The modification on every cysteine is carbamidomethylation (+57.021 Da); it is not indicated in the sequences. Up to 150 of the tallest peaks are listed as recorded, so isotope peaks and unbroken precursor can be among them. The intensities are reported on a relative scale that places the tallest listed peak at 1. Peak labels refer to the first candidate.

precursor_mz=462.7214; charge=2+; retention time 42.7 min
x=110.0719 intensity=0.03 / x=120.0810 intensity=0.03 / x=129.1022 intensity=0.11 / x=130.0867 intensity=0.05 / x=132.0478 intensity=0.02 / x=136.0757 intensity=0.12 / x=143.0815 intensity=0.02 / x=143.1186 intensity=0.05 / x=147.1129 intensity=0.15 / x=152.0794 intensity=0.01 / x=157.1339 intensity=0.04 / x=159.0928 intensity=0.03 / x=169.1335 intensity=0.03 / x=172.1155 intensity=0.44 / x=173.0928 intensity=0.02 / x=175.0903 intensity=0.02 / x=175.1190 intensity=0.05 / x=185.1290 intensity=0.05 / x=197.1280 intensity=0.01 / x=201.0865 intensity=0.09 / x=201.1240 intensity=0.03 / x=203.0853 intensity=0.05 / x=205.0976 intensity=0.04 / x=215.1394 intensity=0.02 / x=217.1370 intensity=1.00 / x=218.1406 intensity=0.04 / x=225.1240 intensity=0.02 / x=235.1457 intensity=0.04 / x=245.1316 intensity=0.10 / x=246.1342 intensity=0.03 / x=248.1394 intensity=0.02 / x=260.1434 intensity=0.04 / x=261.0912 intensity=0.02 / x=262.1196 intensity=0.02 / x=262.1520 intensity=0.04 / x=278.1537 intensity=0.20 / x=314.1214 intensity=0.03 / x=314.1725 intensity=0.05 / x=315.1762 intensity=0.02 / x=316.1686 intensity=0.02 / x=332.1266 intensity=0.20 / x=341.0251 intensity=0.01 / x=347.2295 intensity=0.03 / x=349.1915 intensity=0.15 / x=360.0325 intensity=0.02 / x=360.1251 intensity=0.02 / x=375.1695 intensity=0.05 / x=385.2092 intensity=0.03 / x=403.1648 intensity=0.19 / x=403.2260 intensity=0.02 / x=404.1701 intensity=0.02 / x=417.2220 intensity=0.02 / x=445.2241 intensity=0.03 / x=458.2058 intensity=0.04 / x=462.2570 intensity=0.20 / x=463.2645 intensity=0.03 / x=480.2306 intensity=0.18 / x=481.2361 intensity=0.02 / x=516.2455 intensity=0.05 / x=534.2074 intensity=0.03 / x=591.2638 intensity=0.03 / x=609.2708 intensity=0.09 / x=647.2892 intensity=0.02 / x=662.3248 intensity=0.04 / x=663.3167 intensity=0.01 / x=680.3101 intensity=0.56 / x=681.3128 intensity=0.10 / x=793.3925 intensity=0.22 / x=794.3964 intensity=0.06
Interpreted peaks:
- y1-H2O, 129.1022
- y1-NH3, 130.0867
- y1, 147.1129
- int(LA-CO), 157.1339
- int(AE-CO), 173.0928
- int(MA-CO), 175.0903
- int(LA), 185.1290
- int(AE), 201.0865
- int(MA), 203.0853
- a2, 217.1370
- a2 13C, 218.1406
- b2, 245.1316
- b2 13C, 246.1342
- y2-H2O, 260.1434
- int(EM), 261.0912
- y2, 278.1537
- int(LAE), 314.1725
- int(LAE) 13C, 315.1762
- b3, 316.1686
- int(AEM), 332.1266
- y3, 349.1915
- int(AEMA), 403.1648
- int(AEMA) 13C, 404.1701
- y4, 480.2306
- y4 13C, 481.2361
- y5-H2O, 591.2638
- y5, 609.2708
- b6, 647.2892
- y6, 680.3101
- y6 13C, 681.3128
- y7, 793.3925
- y7 13C, 794.3964
Ranking:
- MLAEMAMK: confident
Mods: none
Formula: C38H69N9O11S3
Precursor error: +0.4 ppm
From protein: Medium-chain specific acyl-CoA dehydrogenase, mitochondrial (ACADM, P11310)
Organism: Homo sapiens
Order not fixed by the main ion series: none

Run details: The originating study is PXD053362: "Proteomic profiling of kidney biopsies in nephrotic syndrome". Material from Homo sapiens was analysed. Kidney biopsies from children and adults with idiopathic nephrotic syndrome, classified as minimal change disease or focal segmental glomerulosclerosis across three age groups, were laser-microdissected into glomeruli and tubulointerstitium and analysed by label-free proteomics. The aim was to find proteomic patterns related to histological pattern and age. Sample details: material: laser-microdissected kidney biopsy tissue (FFPE); clinical group: idiopathic nephrotic syndrome. Proteins were subjected to digestion with trypsin. Acquired on Orbitrap Exploris 480 with HCD.